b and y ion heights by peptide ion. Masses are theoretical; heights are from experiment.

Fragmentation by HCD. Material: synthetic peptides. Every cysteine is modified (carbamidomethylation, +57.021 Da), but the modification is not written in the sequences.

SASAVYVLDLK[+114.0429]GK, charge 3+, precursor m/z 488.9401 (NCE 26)
147.113; 0.020 [y1] / 159.076; 0.350 [b2] / 204.134; 0.200 [y2] / 246.108; 0.050 [b3] / 280.182; 0.040 [y4^2] / 317.146; 0.060 [b4]
337.695; 0.030 [y5^2] / 394.237; 0.160 [y6^2] / 416.214; 0.160 [b5] / 443.771; 0.040 [y7^2] / 446.272; 0.260 [y3] / 525.303; 0.090 [y8^2]
559.356; 0.320 [y4] / 574.837; 0.070 [y9^2] / 579.277; 0.260 [b6] / 610.356; 0.020 [y10^2] / 653.872; 0.140 [y11^2] / 674.383; 1.000 [y5]
678.346; 0.180 [b7] / 787.467; 0.830 [y6] / 886.536; 0.270 [y7] / 906.457; 0.030 [b9] / 1049.599; 0.230 [y8] / 1148.667; 0.020 [y9]

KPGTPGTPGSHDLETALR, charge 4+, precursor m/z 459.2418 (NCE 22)
230.648; 0.010 [y4^2] / 269.653; 0.010 [b6^2] / 288.203; 0.020 [y2] / 320.177; 0.080 [b7^2] / 359.240; 0.030 [y3] / 384.224; 0.050 [b4]
399.207; 0.690 [y11^3] / 432.890; 0.020 [y12^3] / 460.288; 0.080 [y4] / 477.754; 0.020 [y8^2] / 484.248; 0.010 [y14^3] / 521.270; 0.020 [y9^2]
538.298; 0.160 [b6] / 549.781; 0.100 [y10^2] / 589.330; 0.080 [y5] / 598.307; 1.000 [y11^2] / 639.346; 0.180 [b7] / 648.831; 0.010 [y12^2]
702.414; 0.020 [y6] / 817.441; 0.010 [y7]

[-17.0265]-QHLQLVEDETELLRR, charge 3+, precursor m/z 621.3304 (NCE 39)
175.119; 0.200 [y1] / 249.098; 1.000 [b2] / 279.198; 0.030 [y4^2] / 331.220; 0.010 [y2] / 343.719; 0.010 [y5^2] / 362.182; 0.200 [b3]
394.243; 0.080 [y6^2] / 444.304; 0.010 [y3] / 458.764; 0.190 [y7^2] / 490.241; 0.130 [b4] / 516.278; 0.060 [y8^2] / 557.388; 0.030 [y4]
580.799; 0.060 [y9^2] / 603.325; 0.030 [b5] / 630.333; 0.110 [y10^2] / 686.875; 0.120 [y11^2] / 750.904; 0.070 [y12^2] / 787.478; 0.010 [y6]
807.446; 0.060 [y13^2] / 916.521; 0.010 [y7] / 1160.591; 0.010 [y9]

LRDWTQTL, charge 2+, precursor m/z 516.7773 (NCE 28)
132.102; 0.270 [y1] / 233.150; 0.620 [y2] / 270.192; 0.040 [b2] / 336.677; 0.030 [b5^2] / 385.219; 0.070 [b3] / 400.706; 0.060 [b6^2]
451.230; 0.150 [b7^2] / 462.256; 0.020 [y4] / 571.299; 0.170 [b4] / 672.346; 0.430 [b5] / 800.405; 1.000 [b6] / 901.453; 0.290 [b7]
919.463; 0.020 [y7]